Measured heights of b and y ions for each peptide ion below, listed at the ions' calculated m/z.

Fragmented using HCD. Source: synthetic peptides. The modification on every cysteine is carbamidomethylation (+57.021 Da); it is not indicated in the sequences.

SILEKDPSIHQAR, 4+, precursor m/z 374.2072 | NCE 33
175.119(0.26) <y1>,201.123(0.11) <b2>,246.156(0.10) <y2>,256.140(0.19) <y4++>
312.682(0.04) <y5++>,351.193(0.02) <y9+++>,356.198(0.17) <y6++>,374.215(1.00) <y3>
404.725(0.45) <y7++>,462.238(0.05) <y8++>,511.274(0.41) <y4>,526.286(0.05) <y9++>
590.807(0.02) <y10++>,624.358(0.12) <y5>,711.390(0.18) <y6>,808.442(0.41) <y7>
923.469(0.07) <y8>

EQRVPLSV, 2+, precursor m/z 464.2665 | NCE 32
118.086(0.56) <y1>,205.118(1.00) <y2>,257.143(0.13) <b4++>,258.108(0.03) <b2>
305.669(0.34) <b5++>,405.727(0.04) <b7++>,414.210(0.29) <b3>,415.255(0.05) <y4>
513.278(0.52) <b4>,610.331(0.06) <b5>,670.425(0.12) <y6>,723.415(0.82) <b6>
810.447(0.28) <b7>

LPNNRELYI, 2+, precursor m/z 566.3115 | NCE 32
132.102(0.36) <y1>,211.144(0.10) <b2>,295.165(0.54) <y2>,325.187(0.02) <b3>
362.690(0.58) <b6++>,419.233(0.16) <b7++>,500.764(0.14) <b8++>,509.769(1.00) <y8++>
693.393(0.06) <y5>,724.374(0.94) <b6>,807.436(0.26) <y6>,837.458(0.65) <b7>
921.479(0.99) <y7>,1000.521(0.28) <b8>,1018.532(0.94) <y8>

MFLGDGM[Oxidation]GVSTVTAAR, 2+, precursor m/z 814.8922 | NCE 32
175.119(0.26) <y1>,246.156(0.13) <y2>,279.116(0.97) <b2>,317.193(0.15) <y3>
392.200(0.14) <b3>,418.241(0.32) <y4>,449.222(0.03) <b4>,517.309(0.16) <y5>
564.249(0.04) <b5>,618.357(0.16) <y6>,621.270(0.03) <b6>,675.838(0.23) <y14++>
705.389(1.00) <y7>,749.372(0.05) <y15++>,768.305(0.03) <b7>,804.457(0.26) <y8>
861.479(0.73) <y9>,1008.514(0.11) <y10>,1065.536(0.27) <y11>,1180.563(0.12) <y12>
1237.584(0.49) <y13>,1350.668(0.14) <y14>